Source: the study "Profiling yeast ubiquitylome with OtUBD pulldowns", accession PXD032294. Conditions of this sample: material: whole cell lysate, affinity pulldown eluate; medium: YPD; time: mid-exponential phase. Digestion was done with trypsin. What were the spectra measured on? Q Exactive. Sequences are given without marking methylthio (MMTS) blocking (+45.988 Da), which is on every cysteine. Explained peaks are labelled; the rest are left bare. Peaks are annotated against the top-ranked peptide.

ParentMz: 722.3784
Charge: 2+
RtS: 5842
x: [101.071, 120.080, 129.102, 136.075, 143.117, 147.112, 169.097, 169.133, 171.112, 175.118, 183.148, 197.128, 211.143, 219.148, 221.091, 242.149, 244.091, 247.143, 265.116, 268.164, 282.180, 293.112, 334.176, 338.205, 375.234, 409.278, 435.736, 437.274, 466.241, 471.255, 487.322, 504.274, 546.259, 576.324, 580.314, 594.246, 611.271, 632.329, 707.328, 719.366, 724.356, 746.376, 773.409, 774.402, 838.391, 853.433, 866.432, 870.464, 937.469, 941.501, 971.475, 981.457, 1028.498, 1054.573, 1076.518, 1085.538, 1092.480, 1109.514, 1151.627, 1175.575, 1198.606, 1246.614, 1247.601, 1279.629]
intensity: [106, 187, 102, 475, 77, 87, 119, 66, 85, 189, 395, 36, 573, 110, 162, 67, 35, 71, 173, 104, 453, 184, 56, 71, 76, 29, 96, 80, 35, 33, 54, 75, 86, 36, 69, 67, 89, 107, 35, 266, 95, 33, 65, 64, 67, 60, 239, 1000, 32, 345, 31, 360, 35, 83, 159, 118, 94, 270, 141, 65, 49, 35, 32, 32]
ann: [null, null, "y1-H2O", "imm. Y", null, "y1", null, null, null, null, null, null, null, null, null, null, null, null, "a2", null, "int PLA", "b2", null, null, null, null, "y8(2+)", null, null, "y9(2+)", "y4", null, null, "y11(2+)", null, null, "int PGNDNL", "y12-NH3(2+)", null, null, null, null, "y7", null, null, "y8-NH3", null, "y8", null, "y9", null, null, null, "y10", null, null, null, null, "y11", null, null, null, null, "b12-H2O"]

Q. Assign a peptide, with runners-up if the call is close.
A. YEPLAPGNDNLIK
Probability correct: 99%
Runners-up: none

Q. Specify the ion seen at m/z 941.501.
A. The ion at m/z 941.501 is y9, corresponding to the last 9 residues (APGNDNLIK), charge 1+.

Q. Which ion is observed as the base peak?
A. The peak at m/z 870.464 belongs to y8, i.e. the last 8 residues (PGNDNLIK), charge 1+.